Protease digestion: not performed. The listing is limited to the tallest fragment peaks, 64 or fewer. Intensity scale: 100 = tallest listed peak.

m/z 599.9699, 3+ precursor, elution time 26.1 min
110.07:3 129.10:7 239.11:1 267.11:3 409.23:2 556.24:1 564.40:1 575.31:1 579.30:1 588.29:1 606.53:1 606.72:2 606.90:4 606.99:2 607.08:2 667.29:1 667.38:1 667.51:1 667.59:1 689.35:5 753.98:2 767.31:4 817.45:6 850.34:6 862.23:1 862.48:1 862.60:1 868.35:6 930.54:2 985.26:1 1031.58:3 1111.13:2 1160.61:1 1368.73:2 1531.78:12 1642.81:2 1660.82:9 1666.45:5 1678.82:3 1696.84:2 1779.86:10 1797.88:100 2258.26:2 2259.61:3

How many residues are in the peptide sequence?
A total of 15 residues.

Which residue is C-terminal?
T, threonine.

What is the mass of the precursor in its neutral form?
By the relation M = (m/z − 1.00728) × 3, M is 1796.888 Da.

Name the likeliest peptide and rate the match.
- HEYHAETIKNVREAT, 99%

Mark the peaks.
1797.88 precursor | 1531.78 y13 | 1660.82 y14 | 817.45 y7 | 868.35 b7 | 850.34 b7-H2O | 689.35 y6 | 767.31 b6 | 1678.82 b14 | 110.07 immonium H | 267.11 b2 | 1031.58 y9 | 1368.73 y12 | 1642.81 y14-H2O | 409.23 y7 2+ | 930.54 y8 | 575.31 y5 | 239.11 a2 | 1160.61 y10

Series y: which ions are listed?
y5, y6, y7, y8, y9, y10, y12, y13 and y14.

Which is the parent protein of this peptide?
Pyruvate kinase (PKM2, Q3ZC87), residues 115 to 129; the same sequence is also encoded elsewhere (other genes: 1).